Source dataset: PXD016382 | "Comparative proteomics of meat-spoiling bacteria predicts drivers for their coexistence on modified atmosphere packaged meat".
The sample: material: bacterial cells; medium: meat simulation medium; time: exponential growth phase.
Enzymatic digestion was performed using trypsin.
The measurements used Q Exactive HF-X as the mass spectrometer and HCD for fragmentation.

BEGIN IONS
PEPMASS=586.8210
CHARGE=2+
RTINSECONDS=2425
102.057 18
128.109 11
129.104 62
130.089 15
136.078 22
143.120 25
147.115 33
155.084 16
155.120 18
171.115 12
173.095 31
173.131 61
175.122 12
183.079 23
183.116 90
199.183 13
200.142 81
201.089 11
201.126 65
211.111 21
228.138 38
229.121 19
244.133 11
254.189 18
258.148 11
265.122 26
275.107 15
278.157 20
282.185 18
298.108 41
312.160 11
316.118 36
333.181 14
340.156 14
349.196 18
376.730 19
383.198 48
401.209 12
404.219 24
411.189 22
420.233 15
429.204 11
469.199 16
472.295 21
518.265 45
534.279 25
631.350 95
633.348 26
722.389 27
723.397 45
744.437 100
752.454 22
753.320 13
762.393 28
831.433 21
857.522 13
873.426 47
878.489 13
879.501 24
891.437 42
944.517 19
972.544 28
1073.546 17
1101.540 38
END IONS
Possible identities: {"EADIIINAGEK": "99%"}
PTMs: none
Chemical formula: C50H85N13O19
Theoretical neutral mass: 1171.6085 Da
Bond coverage: 8 of 10
Organism: Brochothrix thermosphacta
Precursor neutral mass: 1171.627 Da
Ion assignments:
147.115: y1
333.181: y3
404.219: y4
518.265: y5
631.350: y6
744.437: y7
857.522: y8
972.544: y9
201.089: b2
316.118: b3
429.204: b4
129.104: y1-H2O
130.089: y1-NH3
258.148: y2-H2O
183.079: b2-H2O
298.108: b3-H2O
411.189: b4-H2O
102.057: a1
173.095: a2
401.209: a4